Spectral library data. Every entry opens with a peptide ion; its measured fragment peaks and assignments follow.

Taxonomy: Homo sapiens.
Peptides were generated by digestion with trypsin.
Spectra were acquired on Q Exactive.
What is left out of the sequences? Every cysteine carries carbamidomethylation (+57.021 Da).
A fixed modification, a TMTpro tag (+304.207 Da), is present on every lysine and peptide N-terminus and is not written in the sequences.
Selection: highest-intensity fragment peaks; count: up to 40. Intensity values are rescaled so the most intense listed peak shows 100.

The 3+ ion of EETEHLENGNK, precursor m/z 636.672
(388.288, 6),
(451.320, 19) <y1>,
(465.725, 8) <b5^2>,
(563.299, 8) <b2>,
(565.363, 8) <y2>,
(570.334, 5),
(622.384, 25) <y3>,
(664.347, 14) <b3>,
(719.401, 5) <y4-17>,
(736.428, 38) <y4>,
(765.395, 6) <a4>,
(793.390, 100) <b4>,
(847.452, 12) <y5-18>,
(865.471, 31) <y5>,
(930.447, 23) <b5>,
(978.553, 15) <y6>
How sure: very high, 99%

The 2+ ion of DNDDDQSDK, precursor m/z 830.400
(312.600, 6),
(340.163, 19),
(358.171, 16),
(365.147, 13),
(371.425, 6),
(388.286, 10),
(405.140, 8),
(422.166, 11),
(427.168, 6),
(451.320, 41) <y1>,
(521.235, 11),
(566.345, 18) <y2>,
(608.242, 8),
(632.966, 8),
(653.376, 40) <y3>,
(704.480, 12),
(759.146, 10),
(764.409, 12) <y4-17>,
(766.225, 10),
(781.436, 22) <y4>,
(822.707, 15),
(896.462, 100) <y5>,
(958.072, 14),
(1082.542, 30),
(1139.562, 63),
(1250.494, 23),
(1251.170, 24)
How sure: very high, 99%